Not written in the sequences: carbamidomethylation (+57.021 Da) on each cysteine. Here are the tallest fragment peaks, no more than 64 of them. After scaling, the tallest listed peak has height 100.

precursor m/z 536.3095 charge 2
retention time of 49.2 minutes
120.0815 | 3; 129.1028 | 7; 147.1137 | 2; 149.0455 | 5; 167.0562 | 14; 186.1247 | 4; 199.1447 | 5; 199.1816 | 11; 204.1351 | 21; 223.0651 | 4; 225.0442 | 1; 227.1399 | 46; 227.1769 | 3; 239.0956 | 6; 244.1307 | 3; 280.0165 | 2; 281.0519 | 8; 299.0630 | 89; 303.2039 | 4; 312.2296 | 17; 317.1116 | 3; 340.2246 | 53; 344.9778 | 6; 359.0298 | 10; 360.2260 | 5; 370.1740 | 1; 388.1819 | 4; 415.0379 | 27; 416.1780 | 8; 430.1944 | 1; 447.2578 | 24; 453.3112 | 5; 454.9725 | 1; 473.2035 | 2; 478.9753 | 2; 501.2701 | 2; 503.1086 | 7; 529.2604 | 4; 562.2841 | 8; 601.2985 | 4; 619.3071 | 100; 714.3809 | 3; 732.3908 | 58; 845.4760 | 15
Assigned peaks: {"147.1137": "y1", "204.1351": "y2", "303.2039": "y3", "360.2260": "y4", "447.2578": "y5", "562.2841": "y6", "619.3071": "y7", "732.3908": "y8", "845.4760": "y9", "227.1399": "b2", "340.2246": "b3", "453.3112": "b4", "129.1028": "y1-H2O", "186.1247": "y2-H2O", "601.2985": "y7-H2O", "714.3809": "y8-H2O", "199.1447": "a2", "312.2296": "a3", "199.1816": "int LL-CO", "227.1769": "int LL", "244.1307": "int SGV", "317.1116": "int GDSG"}
Peptide matches: {"[+42.0106]-LALLGDSGVGK": 0.60, "[+42.0106]-LLALGDSGVGK": 0.15}

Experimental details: Sample source (organism): Homo sapiens. The digesting enzyme was trypsin. Ion dissociation was performed by HCD.